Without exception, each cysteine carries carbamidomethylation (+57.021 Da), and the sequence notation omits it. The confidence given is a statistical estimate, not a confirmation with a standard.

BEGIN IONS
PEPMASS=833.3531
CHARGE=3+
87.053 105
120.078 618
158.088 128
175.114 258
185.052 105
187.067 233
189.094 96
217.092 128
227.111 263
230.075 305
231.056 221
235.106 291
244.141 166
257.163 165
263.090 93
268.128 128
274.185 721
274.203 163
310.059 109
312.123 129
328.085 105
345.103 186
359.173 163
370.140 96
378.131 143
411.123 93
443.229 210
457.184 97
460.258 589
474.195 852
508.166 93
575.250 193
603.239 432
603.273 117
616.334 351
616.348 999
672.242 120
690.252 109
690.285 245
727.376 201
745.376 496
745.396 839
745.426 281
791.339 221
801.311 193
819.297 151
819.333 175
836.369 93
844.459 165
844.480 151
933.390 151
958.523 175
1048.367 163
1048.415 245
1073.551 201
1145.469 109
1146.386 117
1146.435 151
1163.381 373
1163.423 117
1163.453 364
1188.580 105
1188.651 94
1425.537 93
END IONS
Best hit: SRDDESENDDFDDNVEGVGEVR - 0.99
Mods: none
Molecular formula: C98H148N30O47
Error: +10.5 ppm
Taxon: Klebsiella pneumoniae
Measured neutral mass: 2497.037 Da
Stretches of unproven order: S1-R2, S6-E7, N8-D9, F11-N14, G17-V18, V21-R22
Fragment matches: 274.185 -> y2 +VR, 460.258 -> y4 +GE, 616.334 -> y6 +GV, 745.376 -> y7 +E, 844.459 -> y8 +V, 244.141 -> b2 +SR, 359.173 -> b3 +D, 474.195 -> b4 +D, 603.239 -> b5 +E, 819.297 -> b7 +SE, 1048.367 -> b9 +ND, 1163.423 -> b10 +D, 1048.415 -> b19^2, 257.163 -> y2-NH3, 443.229 -> y4-NH3, 727.376 -> y7-H2O, 227.111 -> b2-NH3, 801.311 -> b7-H2O, 1146.386 -> b10-NH3, 345.103 -> int(NDD), 378.131 -> int(DDF), 120.078 -> immonium F

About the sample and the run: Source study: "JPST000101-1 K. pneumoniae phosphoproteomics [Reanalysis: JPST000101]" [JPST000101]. In terms of species, the sample is from Klebsiella pneumoniae. Experimental condition: extract: phosphopeptide enrichment. The sample was digested using trypsin. Source instrument: TripleTOF 5600.